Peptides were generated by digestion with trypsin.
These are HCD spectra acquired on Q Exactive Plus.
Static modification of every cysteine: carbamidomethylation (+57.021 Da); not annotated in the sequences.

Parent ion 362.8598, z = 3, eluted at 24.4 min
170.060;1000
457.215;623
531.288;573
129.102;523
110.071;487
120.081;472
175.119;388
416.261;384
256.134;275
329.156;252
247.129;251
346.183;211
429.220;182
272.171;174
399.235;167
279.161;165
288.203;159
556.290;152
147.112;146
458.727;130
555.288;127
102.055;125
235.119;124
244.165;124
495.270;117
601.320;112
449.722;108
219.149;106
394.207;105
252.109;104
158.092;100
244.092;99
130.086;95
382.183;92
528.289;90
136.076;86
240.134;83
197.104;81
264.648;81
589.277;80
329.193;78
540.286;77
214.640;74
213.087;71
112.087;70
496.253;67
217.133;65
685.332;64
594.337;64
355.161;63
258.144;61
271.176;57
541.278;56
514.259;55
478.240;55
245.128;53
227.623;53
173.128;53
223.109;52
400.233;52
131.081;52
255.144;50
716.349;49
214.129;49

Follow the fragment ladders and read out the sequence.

The neutral mass is 1085.558 Da for the 3+ precursor at m/z 362.8598.

The y ions, taken from the C-terminus, build up from water plus a proton (19.018):
y1 175.119: +156.101 = R
y2 288.203: +113.084 = L/I
y3 416.261: +128.058 = Q
y4 531.288: +115.027 = D
From the last y ion up to MH+: 555.28 = a gap, left open

Stepping through the b ions from the N-terminus, beginning from a proton (1.007):
b2 214.129: +213.122 = a gap that may be G + R, or N + V (this step gives no order)
b3 329.156: +115.027 = D
b4 457.215: +128.059 = Q

Given the precursor mass, the b ion at 457.215 and the y ion at 531.288 break bonds that are 99.07 apart: V

So far the sequence reads <gap 213.122>DQVDQLR, with masses in place of the unread parts. L stands for leucine or isoleucine, which have the same mass.

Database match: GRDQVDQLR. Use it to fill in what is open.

GR accounts for the 213.122 gap (calc. 213.123).
Its calculated mass is 1085.558 Da, and the precursor gives 1085.558.

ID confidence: confident
Assignments: 457.215 -> b(4), 531.288 -> y(4), 175.119 -> y(1), 416.261 -> y(3), 329.156 -> b(3), 429.220 -> a(4), 399.235 -> y(3)-NH3, 288.203 -> y(2), 158.092 -> y(1)-NH3, 197.104 -> b(2)-NH3, 112.087 -> immonium R-NH3, 271.176 -> y(2)-NH3, 514.259 -> y(4)-NH3, 214.129 -> b(2)